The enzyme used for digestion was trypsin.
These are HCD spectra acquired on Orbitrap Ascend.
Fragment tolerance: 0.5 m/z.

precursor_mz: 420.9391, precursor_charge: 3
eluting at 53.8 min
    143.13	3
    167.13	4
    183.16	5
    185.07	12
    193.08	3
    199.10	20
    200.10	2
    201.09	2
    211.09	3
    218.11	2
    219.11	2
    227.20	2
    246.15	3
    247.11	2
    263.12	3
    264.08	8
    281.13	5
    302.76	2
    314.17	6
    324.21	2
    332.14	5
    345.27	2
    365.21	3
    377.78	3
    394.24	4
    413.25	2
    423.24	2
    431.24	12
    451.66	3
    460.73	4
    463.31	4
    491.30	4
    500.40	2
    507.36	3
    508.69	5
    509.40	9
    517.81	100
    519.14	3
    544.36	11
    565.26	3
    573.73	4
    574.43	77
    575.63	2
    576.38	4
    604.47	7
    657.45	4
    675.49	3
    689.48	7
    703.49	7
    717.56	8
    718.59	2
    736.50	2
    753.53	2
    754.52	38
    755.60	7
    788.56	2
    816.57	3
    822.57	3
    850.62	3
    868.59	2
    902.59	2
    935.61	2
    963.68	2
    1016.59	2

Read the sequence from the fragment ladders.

The precursor, m/z 420.9391 with charge state 3+, has neutral mass 1259.795 Da.

y ions in order from the C-terminus, measured from water plus a proton (19.018):
y? 185.07: +166.05 = residues not identified by this step
y? 332.14: +147.07 = F
y? 431.24: +99.10 = V
y? 544.36: +113.12 = L/I
y? 657.45: +113.09 = L/I
y? 754.52: +97.07 = P
From the last y ion up to MH+: 506.28 = residues not identified by this step

b series, N-terminal end first, starting from the mass of a proton (1.007):
b2 227.20: +226.19 = a gap that fits E + P, or L/I + L/I (order open)
b? 507.36: +280.16 = residues not identified by this step
b? 604.47: +97.11 = P
b? 717.56: +113.09 = L/I

Result: (226.19 Da)(280.16 Da)PLLVF(166.05 Da), incomplete where a mass is shown. L stands for leucine or isoleucine, which have the same mass.

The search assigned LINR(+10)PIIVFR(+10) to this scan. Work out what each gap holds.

The gap of 226.19 is LI, calculated 226.168.
The gap of 280.16 is NR(+10), calculated 280.152.
The gap of 166.05 is R(+10), calculated 166.109.
Its calculated mass is 1259.798 Da, and the precursor gives 1259.795.

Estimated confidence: 99%
Labelled peaks:
517.81  y8++
574.43  y9++
754.52  y6+
199.10  a2+
185.07  y1+
431.24  y3+
544.36  y4+
717.56  b6+
604.47  b5+
755.60  y6+ 13C
314.17  y2-H2O+
332.14  y2+
460.73  y7++
657.45  y5+
507.36  b4+
324.21  b3-NH3+
413.25  y3-H2O+
227.20  b2+
718.59  b6+ 13C